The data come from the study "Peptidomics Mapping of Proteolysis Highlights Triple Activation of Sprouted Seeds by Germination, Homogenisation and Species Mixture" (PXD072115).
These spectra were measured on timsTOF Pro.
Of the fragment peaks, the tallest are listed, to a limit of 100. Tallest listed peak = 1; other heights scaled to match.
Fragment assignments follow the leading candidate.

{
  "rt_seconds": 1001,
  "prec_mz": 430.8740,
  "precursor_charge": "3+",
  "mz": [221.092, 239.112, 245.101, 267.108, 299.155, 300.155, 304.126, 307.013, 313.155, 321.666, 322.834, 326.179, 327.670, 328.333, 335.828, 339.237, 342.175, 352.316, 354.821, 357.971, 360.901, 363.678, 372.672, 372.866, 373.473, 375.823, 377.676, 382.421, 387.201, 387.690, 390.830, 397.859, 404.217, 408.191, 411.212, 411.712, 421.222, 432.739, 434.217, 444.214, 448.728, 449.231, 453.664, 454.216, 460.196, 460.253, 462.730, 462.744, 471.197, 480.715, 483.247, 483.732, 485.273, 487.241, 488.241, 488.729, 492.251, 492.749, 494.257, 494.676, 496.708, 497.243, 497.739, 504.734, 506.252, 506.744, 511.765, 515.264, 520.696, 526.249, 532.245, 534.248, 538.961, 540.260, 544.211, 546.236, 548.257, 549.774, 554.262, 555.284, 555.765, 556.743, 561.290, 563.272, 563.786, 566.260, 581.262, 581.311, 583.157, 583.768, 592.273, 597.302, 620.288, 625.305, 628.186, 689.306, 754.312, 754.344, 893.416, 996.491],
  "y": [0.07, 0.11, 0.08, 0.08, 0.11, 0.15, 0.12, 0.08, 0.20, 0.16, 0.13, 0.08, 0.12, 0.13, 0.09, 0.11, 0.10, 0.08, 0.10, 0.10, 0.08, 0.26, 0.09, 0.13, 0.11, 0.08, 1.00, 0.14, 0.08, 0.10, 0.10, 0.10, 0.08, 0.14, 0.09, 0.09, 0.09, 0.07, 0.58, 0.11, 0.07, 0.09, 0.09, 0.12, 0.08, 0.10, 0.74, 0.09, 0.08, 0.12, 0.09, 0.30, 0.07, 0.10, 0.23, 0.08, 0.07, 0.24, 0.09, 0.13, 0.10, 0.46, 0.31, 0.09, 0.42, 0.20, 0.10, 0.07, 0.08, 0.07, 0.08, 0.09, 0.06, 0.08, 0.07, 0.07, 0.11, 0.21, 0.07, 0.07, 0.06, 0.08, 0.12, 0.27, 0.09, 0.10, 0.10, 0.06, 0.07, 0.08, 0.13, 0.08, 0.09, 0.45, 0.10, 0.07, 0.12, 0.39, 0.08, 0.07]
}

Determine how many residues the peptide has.
The peptide is 11 residues long.

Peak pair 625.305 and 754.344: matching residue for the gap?
The difference is 129.039, which corresponds to glutamate (E), residue mass 129.043.

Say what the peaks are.
b6(2+) = 377.676 | b8(2+) = 462.730 | b7(2+) = 434.217 | b9-H2O(2+) = 497.243 | b5 = 625.305 | b9(2+) = 506.252 | b6 = 754.344 | b9-NH3(2+) = 497.739 | b10(2+) = 563.272 | b4 = 488.241 | b5(2+) = 313.155 | internal ELG = 300.155 | b8-NH3(2+) = 454.216 | a4 = 460.253 | b3 = 387.201 | b10-H2O(2+) = 554.262

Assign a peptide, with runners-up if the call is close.
TRETHELGSNF
Reliability: high
Lower-ranked matches: none

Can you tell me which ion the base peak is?
m/z 377.676 = b6(2+); the first 6 residues (TRETHE), charge 2+.

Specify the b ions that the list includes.
b3, b4, b5, b6, b7, b8, b9 and b10.

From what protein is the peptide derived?
Seed biotin-containing protein SBP65 (LOC101504303, A0A1S2XET4, Cicer arietinum), residues 74 to 84.